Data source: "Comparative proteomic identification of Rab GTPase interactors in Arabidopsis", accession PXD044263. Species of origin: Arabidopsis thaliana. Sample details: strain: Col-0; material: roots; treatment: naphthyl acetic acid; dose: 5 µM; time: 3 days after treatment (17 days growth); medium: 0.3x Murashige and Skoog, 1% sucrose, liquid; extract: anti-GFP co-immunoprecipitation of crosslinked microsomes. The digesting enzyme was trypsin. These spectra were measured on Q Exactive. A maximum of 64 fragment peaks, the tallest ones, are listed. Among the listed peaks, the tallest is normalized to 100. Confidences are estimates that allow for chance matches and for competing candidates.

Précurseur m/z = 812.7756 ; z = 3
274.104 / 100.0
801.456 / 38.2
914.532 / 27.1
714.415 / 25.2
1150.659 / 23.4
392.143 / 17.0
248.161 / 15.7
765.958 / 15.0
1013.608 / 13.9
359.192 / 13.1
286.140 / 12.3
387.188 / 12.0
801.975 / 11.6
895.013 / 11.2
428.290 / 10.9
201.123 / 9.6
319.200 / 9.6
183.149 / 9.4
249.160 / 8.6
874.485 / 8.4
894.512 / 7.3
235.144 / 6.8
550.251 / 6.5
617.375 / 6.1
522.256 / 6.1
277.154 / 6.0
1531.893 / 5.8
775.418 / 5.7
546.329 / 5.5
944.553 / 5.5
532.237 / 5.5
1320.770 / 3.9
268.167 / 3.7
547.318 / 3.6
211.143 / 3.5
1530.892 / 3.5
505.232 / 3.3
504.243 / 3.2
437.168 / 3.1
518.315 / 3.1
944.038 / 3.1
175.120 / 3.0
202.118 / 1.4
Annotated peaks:
248.161  y2
319.200  y3
546.329  y6
714.415  y8
801.456  y9
914.532  y10
1013.608  y11
1150.659  y12
1320.770  y14
1530.892  y16
765.958  y16 2+
894.512  y19 2+
944.038  y20 2+
274.104  b3
387.188  b4
550.251  b5
532.237  b5-H2O
359.192  a4
522.256  a5
183.149  int. PL-CO
201.123  int. IS
211.143  int. PL
249.160  int. LY-CO
268.167  int. PLG
277.154  int. LY
286.140  int. GDL
617.375  int. PLGLHV
895.013  y19 2+ iso1
1531.893  y16 iso1
Call: TGDLYVADAPLGLHVISPAGGLATK
Posterior probability: 99%
Competing matches: none close
Formula: C110H178N28O34
Mass error: -0.4 ppm
Backbone bonds with an ion: 14 of 24
Precursor neutral mass: 2435.305 Da
Residues whose order the peaks leave open: T1-D3, A7-A9, P10-L11, G12-L13, P18-A19, G20-L22, T24-K25